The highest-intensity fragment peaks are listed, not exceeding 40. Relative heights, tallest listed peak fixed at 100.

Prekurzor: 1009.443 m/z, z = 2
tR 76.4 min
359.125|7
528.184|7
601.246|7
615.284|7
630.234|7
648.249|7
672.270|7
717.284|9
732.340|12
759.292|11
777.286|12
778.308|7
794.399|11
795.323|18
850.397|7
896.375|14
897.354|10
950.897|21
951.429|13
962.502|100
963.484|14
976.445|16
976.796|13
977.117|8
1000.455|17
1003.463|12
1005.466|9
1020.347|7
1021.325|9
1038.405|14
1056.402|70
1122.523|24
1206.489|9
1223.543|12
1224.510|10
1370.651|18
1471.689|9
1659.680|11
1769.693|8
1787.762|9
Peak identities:
359.125  b3
630.234  b6-H2O
648.249  b6
778.308  b7-NH3
794.399  y7
795.323  b7
896.375  b8
962.502  y9
1000.455  p-H2O^2+
1038.405  b9-H2O
1056.402  b9
1122.523  y10
1206.489  b11-H2O
1224.510  b11
1370.651  y12
1471.689  y13
1659.680  b15
1769.693  b16-H2O
1787.762  b16
Possible sequences:
#1 DDQTSTFTC(cam)PAGTNYQIV 90%
Modified residues: carbamidomethylation on C9
Bond coverage: 9 of 17
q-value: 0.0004
Measured neutral mass: 2016.871 Da
Peptide ends: one end was not made by the enzyme
Order not shown by the fragments: D1-Q3, T4-S5, P10-A11, G12-Y15, I17-V18

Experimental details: The study asks how after-ripening, which reduces grain dormancy, changes phosphosignaling in barley embryos during water imbibition. Freshly harvested and after-ripened half-grains were imbibed for 0, 1, 3 and 10 h, and the phosphoproteomes of the dissected embryos were compared. Sample details: organism: Hordeum vulgare; strain: Golden Promise; material: embryo; extract: phosphopeptide enrichment (HAMMOC, titania). Enzyme: trypsin. The instrument in this experiment was TripleTOF 5600.